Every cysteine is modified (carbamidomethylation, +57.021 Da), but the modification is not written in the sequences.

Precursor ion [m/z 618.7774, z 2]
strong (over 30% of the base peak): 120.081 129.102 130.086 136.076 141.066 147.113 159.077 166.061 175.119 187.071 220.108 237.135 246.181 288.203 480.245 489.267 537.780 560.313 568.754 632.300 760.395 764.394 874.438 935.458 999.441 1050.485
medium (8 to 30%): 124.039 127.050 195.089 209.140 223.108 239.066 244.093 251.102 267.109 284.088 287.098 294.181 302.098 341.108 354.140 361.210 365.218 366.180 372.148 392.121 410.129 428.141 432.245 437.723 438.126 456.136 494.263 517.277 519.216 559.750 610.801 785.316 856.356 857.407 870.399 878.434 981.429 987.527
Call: GEN(deam)GNFGAGADVK
Probability: 99%
Alternatives: none
Modified residues: deamidation on N3
Chemical formula: C51H77N15O21
Calculated mass: 1235.5418 Da
Explained intensity: 43%
Stretches of unproven order: G1-E2, F6-A8
Assignments:
147.113,y1
246.181,y2
361.210,y3
432.245,y4
489.267,y5
764.394,y8
878.434,y9
935.458,y10
1050.485,y11
187.071,b2
302.098,b3
129.102,y1-H2O
130.086,y1-NH3
284.088,b3-H2O
341.108,b4-H2O
456.136,b5-NH3
159.077,a2
244.093,int. GAD
287.098,int. N(deam)GN
120.081,Imm-F

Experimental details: The sample: organism: Metallosphaera javensis; material: whole cells; treatment: none (host monoculture). Protein digestion was performed with trypsin. The instrument in this experiment was Orbitrap Exploris 480; ions were fragmented by HCD.